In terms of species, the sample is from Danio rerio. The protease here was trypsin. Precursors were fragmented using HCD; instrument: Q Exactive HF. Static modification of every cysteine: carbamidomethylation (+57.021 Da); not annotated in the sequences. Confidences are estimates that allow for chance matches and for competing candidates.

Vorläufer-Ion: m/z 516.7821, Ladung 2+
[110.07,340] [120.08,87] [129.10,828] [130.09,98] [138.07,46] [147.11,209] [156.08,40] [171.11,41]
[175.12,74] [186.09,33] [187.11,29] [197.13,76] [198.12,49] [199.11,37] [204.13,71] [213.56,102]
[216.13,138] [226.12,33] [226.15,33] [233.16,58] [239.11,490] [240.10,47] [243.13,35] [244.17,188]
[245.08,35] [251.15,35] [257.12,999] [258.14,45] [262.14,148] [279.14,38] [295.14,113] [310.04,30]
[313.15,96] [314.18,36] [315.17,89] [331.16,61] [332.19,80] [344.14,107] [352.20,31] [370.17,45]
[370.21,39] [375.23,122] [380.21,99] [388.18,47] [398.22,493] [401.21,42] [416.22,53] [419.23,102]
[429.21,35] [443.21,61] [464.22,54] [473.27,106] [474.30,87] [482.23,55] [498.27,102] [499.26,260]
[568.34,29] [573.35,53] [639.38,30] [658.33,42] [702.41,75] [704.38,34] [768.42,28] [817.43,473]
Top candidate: SKDEVVLDK
ID confidence: 0.99
Modified residues: none
Chemical formula: C44H77N11O17
Calculated monoisotopic mass: 1031.5499 Da
Explained intensity: 35%
Backbone bonds with an ion: 8 of 8
Protein match: Major histocompatibility complex class II DAA precursor (mhc2daa, Q1MTC7)
Residues: 110-118
Precursor neutral mass: 1031.550 Da
Specificity: one end was not made by the enzyme
Fragment annotation:
[110.07,340](unknown) [120.08,87](unknown) [129.10,828](y1-18) [130.09,98](y1-17) [138.07,46](unknown) [147.11,209](y1) [156.08,40](unknown) [171.11,41](unknown)
[175.12,74](unknown) [186.09,33](unknown) [187.11,29](unknown) [197.13,76](unknown) [198.12,49](b2-18) [199.11,37](b2-17) [204.13,71](unknown) [213.56,102](unknown)
[216.13,138](b2) [226.12,33](unknown) [226.15,33](unknown) [233.16,58](unknown) [239.11,490](unknown) [240.10,47](unknown) [243.13,35](unknown) [244.17,188](unknown)
[245.08,35](unknown) [251.15,35](unknown) [257.12,999](unknown) [258.14,45](unknown) [262.14,148](y2) [279.14,38](unknown) [295.14,113](unknown) [310.04,30](unknown)
[313.15,96](b3-18) [314.18,36](unknown) [315.17,89](unknown) [331.16,61](b3) [332.19,80](unknown) [344.14,107](int. DEV) [352.20,31](unknown) [370.17,45](unknown)
[370.21,39](unknown) [375.23,122](y3) [380.21,99](unknown) [388.18,47](unknown) [398.22,493](unknown) [401.21,42](unknown) [416.22,53](unknown) [419.23,102](unknown)
[429.21,35](unknown) [443.21,61](unknown) [464.22,54](unknown) [473.27,106](y8^2) [474.30,87](y4) [482.23,55](unknown) [498.27,102](unknown) [499.26,260](unknown)
[568.34,29](unknown) [573.35,53](y5) [639.38,30](unknown) [658.33,42](b6) [702.41,75](y6) [704.38,34](unknown) [768.42,28](unknown) [817.43,473](y7)